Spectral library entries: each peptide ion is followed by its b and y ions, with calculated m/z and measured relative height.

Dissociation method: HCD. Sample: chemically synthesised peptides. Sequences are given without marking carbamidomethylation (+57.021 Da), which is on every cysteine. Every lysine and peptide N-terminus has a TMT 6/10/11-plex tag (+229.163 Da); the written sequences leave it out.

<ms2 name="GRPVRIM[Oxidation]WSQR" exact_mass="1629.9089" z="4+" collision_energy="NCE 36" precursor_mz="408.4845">
<ms2>
<ion productMz="175.119" height="82" annotation="y1"/>
<ion productMz="222.150" height="70" annotation="b2^2+"/>
<ion productMz="265.843" height="21" annotation="b5^3+"/>
<ion productMz="287.192" height="13" annotation="b1"/>
<ion productMz="303.178" height="32" annotation="y2"/>
<ion productMz="303.538" height="4" annotation="b6^3+"/>
<ion productMz="320.211" height="10" annotation="b4^2+"/>
<ion productMz="352.550" height="2" annotation="b7^3+"/>
<ion productMz="390.210" height="100" annotation="y3"/>
<ion productMz="398.261" height="12" annotation="b5^2+"/>
<ion productMz="443.293" height="2" annotation="b2"/>
<ion productMz="443.587" height="6" annotation="b9^3+"/>
<ion productMz="454.803" height="7" annotation="b6^2+"/>
<ion productMz="486.273" height="6" annotation="b10^3+"/>
<ion productMz="528.321" height="2" annotation="b7^2+"/>
<ion productMz="546.293" height="4" annotation="y8^2+"/>
<ion productMz="576.289" height="48" annotation="y4"/>
<ion productMz="594.819" height="8" annotation="y9^2+"/>
<ion productMz="639.414" height="3" annotation="b4"/>
</ms2>
</ms2>

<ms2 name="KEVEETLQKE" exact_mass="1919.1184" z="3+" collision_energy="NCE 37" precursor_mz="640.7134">
<ms2>
<ion productMz="148.060" height="6" annotation="y1"/>
<ion productMz="294.218" height="15" annotation="b1^2+"/>
<ion productMz="358.739" height="100" annotation="b2^2+"/>
<ion productMz="408.273" height="33" annotation="b3^2+"/>
<ion productMz="472.794" height="67" annotation="b4^2+"/>
<ion productMz="505.318" height="57" annotation="y2"/>
<ion productMz="537.316" height="86" annotation="b5^2+"/>
<ion productMz="587.428" height="12" annotation="b1"/>
<ion productMz="587.840" height="79" annotation="b6^2+"/>
<ion productMz="633.377" height="54" annotation="y3"/>
<ion productMz="644.382" height="31" annotation="b7^2+"/>
<ion productMz="708.411" height="32" annotation="b8^2+"/>
<ion productMz="716.471" height="15" annotation="b2"/>
<ion productMz="746.461" height="31" annotation="y4"/>
<ion productMz="815.539" height="8" annotation="b3"/>
<ion productMz="847.509" height="25" annotation="y5"/>
<ion productMz="944.582" height="10" annotation="b4"/>
<ion productMz="976.551" height="18" annotation="y6"/>
<ion productMz="1073.624" height="15" annotation="b5"/>
<ion productMz="1105.594" height="15" annotation="y7"/>
<ion productMz="1174.672" height="10" annotation="b6"/>
<ion productMz="1204.662" height="6" annotation="y8"/>
<ion productMz="1287.756" height="7" annotation="b7"/>
<ion productMz="1333.705" height="3" annotation="y9"/>
<ion productMz="1415.815" height="5" annotation="b8"/>
</ms2>
</ms2>

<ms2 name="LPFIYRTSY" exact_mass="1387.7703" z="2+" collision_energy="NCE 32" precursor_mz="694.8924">
<ms2>
<ion productMz="182.081" height="4" annotation="y1"/>
<ion productMz="269.113" height="3" annotation="y2"/>
<ion productMz="343.254" height="47" annotation="b1"/>
<ion productMz="510.316" height="9" annotation="b6^2+"/>
<ion productMz="523.769" height="3" annotation="y8^2+"/>
<ion productMz="560.839" height="2" annotation="b7^2+"/>
<ion productMz="587.375" height="6" annotation="b3"/>
<ion productMz="604.355" height="20" annotation="b8^2+"/>
<ion productMz="689.325" height="4" annotation="y5"/>
<ion productMz="700.460" height="15" annotation="b4"/>
<ion productMz="802.409" height="4" annotation="y6"/>
<ion productMz="863.523" height="5" annotation="b5"/>
<ion productMz="949.478" height="5" annotation="y7"/>
<ion productMz="1046.531" height="100" annotation="y8"/>
</ms2>
</ms2>

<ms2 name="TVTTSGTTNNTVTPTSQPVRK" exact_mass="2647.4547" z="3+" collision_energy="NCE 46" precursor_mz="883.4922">
<ms2>
<ion productMz="331.218" height="92" annotation="b1"/>
<ion productMz="364.753" height="3" annotation="y4^2+"/>
<ion productMz="376.276" height="54" annotation="y1"/>
<ion productMz="430.286" height="73" annotation="b2"/>
<ion productMz="531.334" height="82" annotation="b3"/>
<ion productMz="532.377" height="6" annotation="y2"/>
<ion productMz="571.348" height="19" annotation="y8^2+"/>
<ion productMz="621.872" height="5" annotation="y9^2+"/>
<ion productMz="632.382" height="63" annotation="b4"/>
<ion productMz="719.414" height="54" annotation="b5"/>
<ion productMz="728.498" height="34" annotation="y4"/>
<ion productMz="776.435" height="77" annotation="b6"/>
<ion productMz="856.557" height="8" annotation="y5"/>
<ion productMz="877.483" height="50" annotation="b7"/>
<ion productMz="886.497" height="3" annotation="y14^2+"/>
<ion productMz="943.589" height="15" annotation="y6"/>
<ion productMz="978.531" height="19" annotation="b8"/>
<ion productMz="1044.636" height="10" annotation="y7"/>
<ion productMz="1092.573" height="19" annotation="b9"/>
<ion productMz="1141.689" height="100" annotation="y8"/>
<ion productMz="1206.616" height="10" annotation="b10"/>
<ion productMz="1242.737" height="27" annotation="y9"/>
<ion productMz="1341.805" height="15" annotation="y10"/>
<ion productMz="1442.853" height="7" annotation="y11"/>
<ion productMz="1556.896" height="4" annotation="y12"/>
</ms2>
</ms2>

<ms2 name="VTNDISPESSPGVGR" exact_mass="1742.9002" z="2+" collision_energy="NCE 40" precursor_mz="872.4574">
<ms2>
<ion productMz="175.119" height="30" annotation="y1"/>
<ion productMz="232.140" height="6" annotation="y2"/>
<ion productMz="329.239" height="31" annotation="b1"/>
<ion productMz="331.209" height="3" annotation="y3"/>
<ion productMz="388.230" height="4" annotation="y4"/>
<ion productMz="430.286" height="10" annotation="b2"/>
<ion productMz="485.283" height="29" annotation="y5"/>
<ion productMz="544.329" height="9" annotation="b3"/>
<ion productMz="572.315" height="8" annotation="y6"/>
<ion productMz="659.347" height="100" annotation="y7"/>
<ion productMz="772.440" height="16" annotation="b5"/>
<ion productMz="788.390" height="2" annotation="y8"/>
<ion productMz="859.472" height="23" annotation="b6"/>
<ion productMz="885.442" height="18" annotation="y9"/>
<ion productMz="972.474" height="12" annotation="y10"/>
<ion productMz="1085.568" height="33" annotation="b8"/>
<ion productMz="1172.600" height="2" annotation="b9"/>
<ion productMz="1200.585" height="4" annotation="y12"/>
<ion productMz="1259.632" height="1" annotation="b10"/>
<ion productMz="1314.628" height="3" annotation="y13"/>
<ion productMz="1415.676" height="10" annotation="y14"/>
</ms2>
</ms2>

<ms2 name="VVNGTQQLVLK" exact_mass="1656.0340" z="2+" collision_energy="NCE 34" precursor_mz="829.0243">
<ms2>
<ion productMz="329.239" height="100" annotation="b1"/>
<ion productMz="376.276" height="95" annotation="y1"/>
<ion productMz="428.307" height="65" annotation="b2"/>
<ion productMz="489.360" height="84" annotation="y2"/>
<ion productMz="542.350" height="33" annotation="b3"/>
<ion productMz="588.428" height="41" annotation="y3"/>
<ion productMz="599.371" height="14" annotation="b4"/>
<ion productMz="664.909" height="1" annotation="y10^2+"/>
<ion productMz="700.419" height="21" annotation="b5"/>
<ion productMz="701.512" height="24" annotation="y4"/>
<ion productMz="956.536" height="30" annotation="b7"/>
<ion productMz="957.629" height="12" annotation="y6"/>
<ion productMz="1058.677" height="6" annotation="y7"/>
<ion productMz="1069.620" height="30" annotation="b8"/>
<ion productMz="1115.699" height="17" annotation="y8"/>
<ion productMz="1168.689" height="32" annotation="b9"/>
<ion productMz="1229.741" height="28" annotation="y9"/>
<ion productMz="1281.773" height="18" annotation="b10"/>
<ion productMz="1328.810" height="30" annotation="y10"/>
</ms2>
</ms2>

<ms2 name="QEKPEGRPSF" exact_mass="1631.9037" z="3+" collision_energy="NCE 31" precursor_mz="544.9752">
<ms2>
<ion productMz="120.081" height="10" annotation="immonium F"/>
<ion productMz="166.086" height="7" annotation="y1"/>
<ion productMz="253.118" height="6" annotation="y2"/>
<ion productMz="350.171" height="31" annotation="y3"/>
<ion productMz="358.229" height="14" annotation="b1"/>
<ion productMz="422.768" height="70" annotation="b3^2+"/>
<ion productMz="487.271" height="21" annotation="b2"/>
<ion productMz="535.816" height="100" annotation="b5^2+"/>
<ion productMz="563.294" height="54" annotation="y5"/>
<ion productMz="564.327" height="31" annotation="b6^2+"/>
<ion productMz="573.827" height="40" annotation="y8^2+"/>
<ion productMz="638.348" height="30" annotation="y9^2+"/>
<ion productMz="642.377" height="20" annotation="b7^2+"/>
<ion productMz="789.389" height="46" annotation="y7"/>
</ms2>
</ms2>

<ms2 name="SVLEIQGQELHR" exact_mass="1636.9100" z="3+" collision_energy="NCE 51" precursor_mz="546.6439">
<ms2>
<ion productMz="156.593" height="2" annotation="y2^2+"/>
<ion productMz="175.119" height="44" annotation="y1"/>
<ion productMz="312.178" height="11" annotation="y2"/>
<ion productMz="317.202" height="67" annotation="b1"/>
<ion productMz="416.271" height="100" annotation="b2"/>
<ion productMz="425.262" height="10" annotation="y3"/>
<ion productMz="529.355" height="65" annotation="b3"/>
<ion productMz="554.305" height="5" annotation="y4"/>
<ion productMz="658.397" height="47" annotation="b4"/>
<ion productMz="682.363" height="2" annotation="y5"/>
<ion productMz="739.385" height="10" annotation="y6"/>
<ion productMz="771.481" height="1" annotation="b5"/>
<ion productMz="867.443" height="2" annotation="y7"/>
</ms2>
</ms2>

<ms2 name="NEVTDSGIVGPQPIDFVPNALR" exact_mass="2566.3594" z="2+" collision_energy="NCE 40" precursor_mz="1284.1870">
<ms2>
<ion productMz="175.119" height="23" annotation="y1"/>
<ion productMz="288.203" height="4" annotation="y2"/>
<ion productMz="344.213" height="31" annotation="b1"/>
<ion productMz="359.240" height="6" annotation="y3"/>
<ion productMz="473.256" height="90" annotation="b2"/>
<ion productMz="570.336" height="42" annotation="y5"/>
<ion productMz="572.324" height="42" annotation="b3"/>
<ion productMz="669.404" height="11" annotation="y6"/>
<ion productMz="673.372" height="13" annotation="b4"/>
<ion productMz="788.399" height="62" annotation="b5"/>
<ion productMz="816.473" height="100" annotation="y7"/>
<ion productMz="875.431" height="18" annotation="b6"/>
<ion productMz="931.500" height="14" annotation="y8"/>
<ion productMz="932.452" height="68" annotation="b7"/>
<ion productMz="1045.536" height="45" annotation="b8"/>
<ion productMz="1141.636" height="28" annotation="y10"/>
<ion productMz="1144.605" height="26" annotation="b9"/>
<ion productMz="1201.626" height="12" annotation="b10"/>
<ion productMz="1269.695" height="2" annotation="y11"/>
<ion productMz="1366.748" height="17" annotation="y12"/>
<ion productMz="1423.769" height="35" annotation="y13"/>
<ion productMz="1426.738" height="5" annotation="b12"/>
<ion productMz="1522.838" height="17" annotation="y14"/>
<ion productMz="1635.922" height="3" annotation="y15"/>
<ion productMz="1636.874" height="2" annotation="b14"/>
<ion productMz="1692.943" height="6" annotation="y16"/>
<ion productMz="1779.975" height="17" annotation="y17"/>
<ion productMz="1895.002" height="3" annotation="y18"/>
<ion productMz="1996.050" height="4" annotation="y19"/>
</ms2>
</ms2>

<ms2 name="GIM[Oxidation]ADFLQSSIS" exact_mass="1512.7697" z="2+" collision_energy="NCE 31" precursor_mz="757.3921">
<ms2>
<ion productMz="219.134" height="6" annotation="y2"/>
<ion productMz="400.276" height="2" annotation="b2"/>
<ion productMz="547.311" height="6" annotation="b3"/>
<ion productMz="618.348" height="2" annotation="b4"/>
<ion productMz="733.375" height="47" annotation="b5"/>
<ion productMz="880.444" height="100" annotation="b6"/>
<ion productMz="993.528" height="61" annotation="b7"/>
<ion productMz="1121.586" height="16" annotation="b8"/>
<ion productMz="1208.618" height="5" annotation="b9"/>
<ion productMz="1295.650" height="2" annotation="b10"/>
</ms2>
</ms2>

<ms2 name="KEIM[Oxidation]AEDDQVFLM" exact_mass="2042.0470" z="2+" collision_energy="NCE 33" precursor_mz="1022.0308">
<ms2>
<ion productMz="150.058" height="2" annotation="y1"/>
<ion productMz="263.142" height="5" annotation="y2"/>
<ion productMz="410.211" height="1" annotation="y3"/>
<ion productMz="587.428" height="3" annotation="b1"/>
<ion productMz="588.839" height="4" annotation="b6^2+"/>
<ion productMz="637.338" height="1" annotation="y5"/>
<ion productMz="646.352" height="14" annotation="b7^2+"/>
<ion productMz="703.866" height="45" annotation="b8^2+"/>
<ion productMz="716.471" height="4" annotation="b2"/>
<ion productMz="767.895" height="100" annotation="b9^2+"/>
<ion productMz="817.429" height="55" annotation="b10^2+"/>
<ion productMz="829.555" height="4" annotation="b3"/>
<ion productMz="890.963" height="19" annotation="b11^2+"/>
<ion productMz="947.505" height="2" annotation="b12^2+"/>
<ion productMz="976.590" height="1" annotation="b4"/>
<ion productMz="1176.670" height="1" annotation="b6"/>
<ion productMz="1406.724" height="2" annotation="b8"/>
<ion productMz="1534.782" height="2" annotation="b9"/>
</ms2>
</ms2>

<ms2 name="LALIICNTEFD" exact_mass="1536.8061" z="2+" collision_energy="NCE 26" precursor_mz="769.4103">
<ms2>
<ion productMz="134.045" height="7" annotation="y1"/>
<ion productMz="281.113" height="62" annotation="y2"/>
<ion productMz="343.254" height="3" annotation="b1"/>
<ion productMz="410.156" height="4" annotation="y3"/>
<ion productMz="414.291" height="5" annotation="b2"/>
<ion productMz="511.203" height="3" annotation="y4"/>
<ion productMz="527.375" height="19" annotation="b3"/>
<ion productMz="625.246" height="2" annotation="y5"/>
<ion productMz="640.460" height="71" annotation="b4"/>
<ion productMz="753.544" height="100" annotation="b5"/>
<ion productMz="785.277" height="6" annotation="y6"/>
<ion productMz="898.361" height="2" annotation="y7"/>
<ion productMz="913.574" height="42" annotation="b6"/>
<ion productMz="1027.617" height="21" annotation="b7"/>
<ion productMz="1128.665" height="18" annotation="b8"/>
<ion productMz="1257.707" height="57" annotation="b9"/>
</ms2>
</ms2>